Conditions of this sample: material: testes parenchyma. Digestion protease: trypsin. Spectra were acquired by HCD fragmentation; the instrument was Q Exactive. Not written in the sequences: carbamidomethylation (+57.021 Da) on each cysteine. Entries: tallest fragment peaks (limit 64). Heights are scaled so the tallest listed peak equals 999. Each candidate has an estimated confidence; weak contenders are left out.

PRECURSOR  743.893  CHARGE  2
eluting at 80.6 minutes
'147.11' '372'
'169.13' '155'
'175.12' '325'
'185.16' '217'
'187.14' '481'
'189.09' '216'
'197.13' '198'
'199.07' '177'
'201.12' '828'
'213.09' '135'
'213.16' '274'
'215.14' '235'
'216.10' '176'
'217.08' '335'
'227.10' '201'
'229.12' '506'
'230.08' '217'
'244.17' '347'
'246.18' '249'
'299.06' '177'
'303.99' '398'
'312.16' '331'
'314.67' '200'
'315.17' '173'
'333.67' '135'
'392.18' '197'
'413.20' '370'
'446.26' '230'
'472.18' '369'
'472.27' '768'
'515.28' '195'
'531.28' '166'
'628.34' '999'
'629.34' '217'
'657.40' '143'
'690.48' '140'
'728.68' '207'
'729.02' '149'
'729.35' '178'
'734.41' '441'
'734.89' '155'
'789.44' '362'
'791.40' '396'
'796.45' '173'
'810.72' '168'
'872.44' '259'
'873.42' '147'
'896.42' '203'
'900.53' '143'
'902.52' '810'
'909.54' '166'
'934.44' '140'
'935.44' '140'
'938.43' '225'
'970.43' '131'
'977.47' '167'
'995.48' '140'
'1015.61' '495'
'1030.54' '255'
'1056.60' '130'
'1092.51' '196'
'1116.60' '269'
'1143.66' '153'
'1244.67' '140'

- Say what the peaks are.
  * 147.11 = y1
* 201.12 = y2-NH3
* 230.08 = b2
* 446.26 = y4
* 472.18 = b4
* 734.89 = precursor-H2O 2+
* 789.44 = y7
* 902.52 = y8
* 1015.61 = y9
* 1143.66 = y10

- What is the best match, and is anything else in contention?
  NDNQILTEIVEAK
Assignment confidence: 0.99

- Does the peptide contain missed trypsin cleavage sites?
  No, none.

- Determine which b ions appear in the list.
  b2 and b4.

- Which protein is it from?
  Protein O-GlcNAcase (OGA, E1BQ16), residues 479 to 491.